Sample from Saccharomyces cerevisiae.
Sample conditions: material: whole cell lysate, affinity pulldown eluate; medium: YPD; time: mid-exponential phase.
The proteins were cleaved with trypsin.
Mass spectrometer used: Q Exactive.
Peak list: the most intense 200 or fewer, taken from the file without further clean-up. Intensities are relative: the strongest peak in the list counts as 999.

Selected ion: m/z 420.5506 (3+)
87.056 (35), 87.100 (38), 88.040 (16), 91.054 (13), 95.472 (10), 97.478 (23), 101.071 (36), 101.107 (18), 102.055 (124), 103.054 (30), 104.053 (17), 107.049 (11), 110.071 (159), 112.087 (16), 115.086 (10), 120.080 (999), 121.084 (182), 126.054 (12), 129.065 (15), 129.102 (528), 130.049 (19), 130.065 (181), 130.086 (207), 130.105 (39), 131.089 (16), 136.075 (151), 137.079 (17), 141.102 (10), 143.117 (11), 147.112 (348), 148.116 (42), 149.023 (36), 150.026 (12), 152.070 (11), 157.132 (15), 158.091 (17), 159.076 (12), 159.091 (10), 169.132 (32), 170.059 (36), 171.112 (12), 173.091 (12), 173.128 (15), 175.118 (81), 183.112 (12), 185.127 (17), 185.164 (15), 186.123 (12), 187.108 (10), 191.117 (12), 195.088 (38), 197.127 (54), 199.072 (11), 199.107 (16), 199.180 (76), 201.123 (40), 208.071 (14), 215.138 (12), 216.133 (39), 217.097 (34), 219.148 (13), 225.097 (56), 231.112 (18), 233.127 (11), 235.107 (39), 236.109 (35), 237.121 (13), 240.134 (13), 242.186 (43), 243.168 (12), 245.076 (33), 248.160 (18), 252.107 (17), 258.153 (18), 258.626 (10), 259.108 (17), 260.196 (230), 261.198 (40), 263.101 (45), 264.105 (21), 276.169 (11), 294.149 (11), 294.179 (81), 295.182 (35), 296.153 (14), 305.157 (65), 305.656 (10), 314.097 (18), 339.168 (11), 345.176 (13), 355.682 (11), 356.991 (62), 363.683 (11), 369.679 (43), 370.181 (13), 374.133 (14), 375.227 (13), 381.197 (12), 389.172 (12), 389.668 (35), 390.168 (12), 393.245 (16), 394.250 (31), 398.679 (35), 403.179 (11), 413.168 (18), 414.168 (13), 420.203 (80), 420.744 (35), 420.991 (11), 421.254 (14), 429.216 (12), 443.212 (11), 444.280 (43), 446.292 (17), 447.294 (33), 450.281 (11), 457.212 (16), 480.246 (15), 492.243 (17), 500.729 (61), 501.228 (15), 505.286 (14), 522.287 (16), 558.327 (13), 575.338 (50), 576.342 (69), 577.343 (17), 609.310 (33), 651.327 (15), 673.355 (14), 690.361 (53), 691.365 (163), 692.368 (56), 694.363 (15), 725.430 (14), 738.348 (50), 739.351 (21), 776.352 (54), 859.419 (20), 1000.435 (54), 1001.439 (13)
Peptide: SHRLDEFDLK 99%
PTMs: none | Elemental formula: C55H86N16O18 | Share of listed intensity explained: 55% | Protein: Multiple RNA-binding domain-containing protein 1 (MRD1, Q06106) | Residues: 426-435 | Species: Saccharomyces cerevisiae | Precursor neutral mass: 1258.630 Da
Ion assignments:
* 120.080 = Imm-F
* 129.102 = y_1-H2O+
* 147.112 = y_1+
* 260.196 = y_2+
* 130.086 = y_1-NH3+
* 121.084 = Imm-F M+1
* 110.071 = Imm-H
* 102.055 = Imm-E
* 305.157 = b_5++
* 500.729 = b_8++
* 225.097 = b_2+
* 1000.435 = b_8+
* 738.348 = b_6+
* 263.101 = int FD
* 242.186 = y_2-H2O+
* 369.679 = b_6++
* 148.116 = y_1+ M+1
* 261.198 = y_2+ M+1
* 235.107 = int FD-CO
* 245.076 = int DE
* 609.310 = b_5+
* 739.351 = b_6+ M+1
* 101.107 = Imm-K
* 112.087 = Imm-R-NH3
* 88.040 = Imm-D
* 131.089 = y_1-NH3+ M+1
* 522.287 = y_4+
* 651.327 = y_5+
* 501.228 = b_8++ M+1
* 296.153 = b_5-H2O++
* 1001.439 = b_8+ M+1
* 375.227 = y_3+
* 370.181 = b_6++ M+1
* 243.168 = y_2-NH3+
* 381.197 = b_3+
* 443.212 = b_7++
* 305.656 = b_5++ M+1